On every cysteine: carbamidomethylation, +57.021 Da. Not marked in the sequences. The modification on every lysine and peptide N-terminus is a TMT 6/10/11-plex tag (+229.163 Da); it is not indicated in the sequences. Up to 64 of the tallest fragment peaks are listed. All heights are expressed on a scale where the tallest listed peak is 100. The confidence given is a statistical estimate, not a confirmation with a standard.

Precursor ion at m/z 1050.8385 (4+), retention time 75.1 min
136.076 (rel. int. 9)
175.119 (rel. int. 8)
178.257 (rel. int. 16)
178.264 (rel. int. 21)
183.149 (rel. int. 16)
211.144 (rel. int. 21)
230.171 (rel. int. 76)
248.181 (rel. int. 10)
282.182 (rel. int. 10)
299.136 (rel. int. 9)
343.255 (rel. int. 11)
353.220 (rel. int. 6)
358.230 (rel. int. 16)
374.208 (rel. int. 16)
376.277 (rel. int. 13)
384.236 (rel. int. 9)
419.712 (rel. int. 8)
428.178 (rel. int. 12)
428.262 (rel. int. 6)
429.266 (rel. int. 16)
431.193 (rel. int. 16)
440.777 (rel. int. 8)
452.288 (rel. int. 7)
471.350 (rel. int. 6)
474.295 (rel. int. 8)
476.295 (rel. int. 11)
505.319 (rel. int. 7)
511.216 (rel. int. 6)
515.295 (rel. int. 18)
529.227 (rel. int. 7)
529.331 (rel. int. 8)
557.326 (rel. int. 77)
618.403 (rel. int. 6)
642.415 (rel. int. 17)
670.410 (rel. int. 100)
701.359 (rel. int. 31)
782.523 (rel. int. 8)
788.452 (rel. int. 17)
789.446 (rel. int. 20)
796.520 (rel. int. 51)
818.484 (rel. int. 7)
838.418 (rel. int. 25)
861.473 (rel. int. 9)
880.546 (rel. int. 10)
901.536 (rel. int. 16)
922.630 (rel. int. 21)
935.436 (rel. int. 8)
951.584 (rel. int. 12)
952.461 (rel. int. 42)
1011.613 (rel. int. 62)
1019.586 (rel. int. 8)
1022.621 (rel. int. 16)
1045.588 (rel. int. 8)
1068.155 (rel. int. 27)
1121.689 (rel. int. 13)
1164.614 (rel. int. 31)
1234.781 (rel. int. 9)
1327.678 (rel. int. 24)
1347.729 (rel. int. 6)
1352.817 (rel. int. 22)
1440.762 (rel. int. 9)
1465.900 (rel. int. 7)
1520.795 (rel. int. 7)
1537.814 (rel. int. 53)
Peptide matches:
1) QAQIPLAAVIKPFADIPSNETPLYLVNHGESGPVR, 99%
Mods: only the fixed ones; Molecular formula: C186[13C]8H309N47[15N]2O54; Theoretical neutral mass: 4199.3149 Da; Precursor mass error: +2.4 ppm; Explained intensity: 77%; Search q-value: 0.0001; Residues whose order the peaks leave open: P5-L6, P12-D15, P17-T21, L25-V26, G29-E30, G32-V34
What each peak is:
136.076 (rel. int. 9) [Imm-Y]
175.119 (rel. int. 8) [y_1]
178.257 (rel. int. 16) [n/a]
178.264 (rel. int. 21) [n/a]
183.149 (rel. int. 16) [int. IP-CO]
211.144 (rel. int. 21) [int. IP]
230.171 (rel. int. 76) [whole tag]
248.181 (rel. int. 10) [n/a]
282.182 (rel. int. 10) [int. PLA]
299.136 (rel. int. 9) [int. PSN]
343.255 (rel. int. 11) [n/a]
353.220 (rel. int. 6) [int. PLAA]
358.230 (rel. int. 16) [b_1]
374.208 (rel. int. 16) [int. PLY]
376.277 (rel. int. 13) [n/a]
384.236 (rel. int. 9) [n/a]
419.712 (rel. int. 8) [y_8^2+]
428.178 (rel. int. 12) [int. PSNE]
428.262 (rel. int. 6) [y_4]
429.266 (rel. int. 16) [b_2]
431.193 (rel. int. 16) [int. PFAD]
440.777 (rel. int. 8) [n/a]
452.288 (rel. int. 7) [int. QIPL]
471.350 (rel. int. 6) [int. IK]
474.295 (rel. int. 8) [n/a]
476.295 (rel. int. 11) [n/a]
505.319 (rel. int. 7) [n/a]
511.216 (rel. int. 6) [n/a]
515.295 (rel. int. 18) [y_5]
529.227 (rel. int. 7) [int. PSNET]
529.331 (rel. int. 8) [a_3]
557.326 (rel. int. 77) [b_3]
618.403 (rel. int. 6) [n/a]
642.415 (rel. int. 17) [a_4]
670.410 (rel. int. 100) [b_4]
701.359 (rel. int. 31) [y_7]
782.523 (rel. int. 8) [n/a]
788.452 (rel. int. 17) [n/a]
789.446 (rel. int. 20) [n/a]
796.520 (rel. int. 51) [b_11^2+]
818.484 (rel. int. 7) [n/a]
838.418 (rel. int. 25) [y_8]
861.473 (rel. int. 9) [n/a]
880.546 (rel. int. 10) [b_6]
901.536 (rel. int. 16) [n/a]
922.630 (rel. int. 21) [n/a]
935.436 (rel. int. 8) [y_9-NH3]
951.584 (rel. int. 12) [b_7]
952.461 (rel. int. 42) [y_9]
1011.613 (rel. int. 62) [b_15^2+]
1019.586 (rel. int. 8) [n/a]
1022.621 (rel. int. 16) [b_8]
1045.588 (rel. int. 8) [n/a]
1068.155 (rel. int. 27) [b_16^2+]
1121.689 (rel. int. 13) [b_9]
1164.614 (rel. int. 31) [y_11]
1234.781 (rel. int. 9) [b_10]
1327.678 (rel. int. 24) [y_12]
1347.729 (rel. int. 6) [n/a]
1352.817 (rel. int. 22) [n/a]
1440.762 (rel. int. 9) [y_13]
1465.900 (rel. int. 7) [n/a]
1520.795 (rel. int. 7) [y_14-NH3]
1537.814 (rel. int. 53) [y_14]
Looks chimeric with: LMASTQPFKDIINNTSLAELEK, 3+, precursor 1050.93. Ions: 376.277: y_1, 474.295: b_2, 505.319: y_2, 618.403: y_3, 818.484: y_5, 861.473: b_6, 1347.729: y_10

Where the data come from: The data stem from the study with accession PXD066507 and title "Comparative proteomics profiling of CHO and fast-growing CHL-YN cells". The sample was sourced from Cricetulus griseus. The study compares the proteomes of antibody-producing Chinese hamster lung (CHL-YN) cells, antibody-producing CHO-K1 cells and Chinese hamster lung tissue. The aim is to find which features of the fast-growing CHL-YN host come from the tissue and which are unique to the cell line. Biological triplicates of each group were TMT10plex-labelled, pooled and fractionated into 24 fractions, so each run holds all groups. Sample conditions: tmt channels: CHO-K1-IgG cells, CHL-YN-IgG cells, lung tissue (triplicates); fraction: 24. Proteins were digested with trypsin. Which instrument and fragmentation? Orbitrap Fusion Lumos and HCD.